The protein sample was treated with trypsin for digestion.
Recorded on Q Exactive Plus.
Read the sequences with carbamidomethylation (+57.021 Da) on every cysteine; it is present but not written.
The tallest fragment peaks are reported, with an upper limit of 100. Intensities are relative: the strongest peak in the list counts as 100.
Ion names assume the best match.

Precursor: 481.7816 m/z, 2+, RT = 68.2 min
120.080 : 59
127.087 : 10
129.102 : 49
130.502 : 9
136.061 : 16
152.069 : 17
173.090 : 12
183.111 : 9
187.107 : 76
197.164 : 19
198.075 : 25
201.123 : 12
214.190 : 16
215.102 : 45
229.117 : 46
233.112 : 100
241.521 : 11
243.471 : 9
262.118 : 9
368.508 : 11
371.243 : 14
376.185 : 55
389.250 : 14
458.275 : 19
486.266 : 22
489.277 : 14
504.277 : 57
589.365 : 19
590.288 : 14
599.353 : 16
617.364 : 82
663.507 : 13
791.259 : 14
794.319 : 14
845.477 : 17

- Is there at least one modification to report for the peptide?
  No, nothing to report.

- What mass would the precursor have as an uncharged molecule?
  In daltons, 961.549, from (m/z − 1.00728) × 2.

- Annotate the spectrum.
  120.080,immonium F
201.123,DL-CO internal
214.190,a2+
215.102,y2-H2O+
229.117,DL internal
233.112,y2+
371.243,b3-H2O+
376.185,LFD internal
389.250,b3+
486.266,b4-H2O+
504.277,b4+
589.365,a5+
599.353,b5-H2O+
617.364,b5+
845.477,b7+

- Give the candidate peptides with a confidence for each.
  KLFDLLDV
ID confidence: 99%

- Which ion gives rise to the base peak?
  m/z 233.112 is identified as y2+, representing the last 2 residues (DV), charge 1+.

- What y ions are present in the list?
  y2.

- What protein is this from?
  ATP-dependent RNA helicase DDX39A (DDX39A, O00148), residues 276 to 283; number of other genes with the same peptide: 1.

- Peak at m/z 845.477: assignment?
  The peak at m/z 845.477 is the ion b7+, which here means the first 7 residues (KLFDLLD), charge 1+.